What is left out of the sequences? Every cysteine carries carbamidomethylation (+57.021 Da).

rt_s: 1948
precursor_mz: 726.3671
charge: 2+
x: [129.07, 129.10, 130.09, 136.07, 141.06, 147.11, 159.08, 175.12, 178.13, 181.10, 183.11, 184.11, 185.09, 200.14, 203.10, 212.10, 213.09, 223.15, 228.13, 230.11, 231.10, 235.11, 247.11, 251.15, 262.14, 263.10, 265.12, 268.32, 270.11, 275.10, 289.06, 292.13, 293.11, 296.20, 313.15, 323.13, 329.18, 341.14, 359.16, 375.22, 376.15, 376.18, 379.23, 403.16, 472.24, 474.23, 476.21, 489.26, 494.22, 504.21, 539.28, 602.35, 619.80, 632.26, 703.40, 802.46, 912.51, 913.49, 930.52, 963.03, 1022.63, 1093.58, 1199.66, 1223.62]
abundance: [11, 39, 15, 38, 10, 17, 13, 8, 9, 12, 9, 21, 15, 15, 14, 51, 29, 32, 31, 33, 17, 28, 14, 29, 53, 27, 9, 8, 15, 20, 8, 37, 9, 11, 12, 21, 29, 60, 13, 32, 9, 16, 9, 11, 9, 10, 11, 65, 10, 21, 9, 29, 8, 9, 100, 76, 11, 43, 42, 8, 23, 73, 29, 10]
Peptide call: AGTEYQVTLNLDK
Reliability: 0.99
Elemental formula: C63H102N16O23
Error: -7.4 ppm
Intensity explained: 71%
Bond coverage: 11 of 12
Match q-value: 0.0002
Source protein: Alpha-2-macroglobulin domain protein (Fjoh_1529, A5FJR3)
Organism: Flavobacterium johnsoniae
Precursor neutral mass: 1450.720 Da
Residues whose order the peaks leave open: A1-G2
Assigned peaks: 129.07 = b(2); 129.10 = y(1)-H2O; 130.09 = y(1)-NH3; 136.07 = imm(Y); 141.06 = GT-H2O internal; 147.11 = y(1); 159.08 = GT internal; 200.14 = QV-CO internal; 203.10 = TE-CO internal; 212.10 = b(3)-H2O; 213.09 = TE-H2O internal; 228.13 = QV internal; 230.11 = b(3); 231.10 = TE internal; 262.14 = y(2); 265.12 = EY-CO internal; 275.10 = EY-H2O internal; 292.13 = YQ internal; 293.11 = EY internal; 329.18 = QVT internal; 341.14 = b(4)-H2O; 359.16 = b(4); 375.22 = y(3); 472.24 = y(4)-NH3; 489.26 = y(4); 504.21 = b(5)-H2O; 602.35 = y(5); 632.26 = b(6)-H2O; 703.40 = y(6); 802.46 = y(7); 912.51 = y(8)-H2O; 913.49 = y(8)-NH3; 930.52 = y(8); 1093.58 = y(9)

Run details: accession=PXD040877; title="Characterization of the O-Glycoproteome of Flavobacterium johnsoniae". The sample derives from Flavobacterium johnsoniae UW101. The sample: strain: UW101; material: soluble fraction; extract: SDS-PAGE gel bands, trypsin digest. Protein digestion was performed with trypsin. Instrument for these spectra: Orbitrap Fusion Lumos.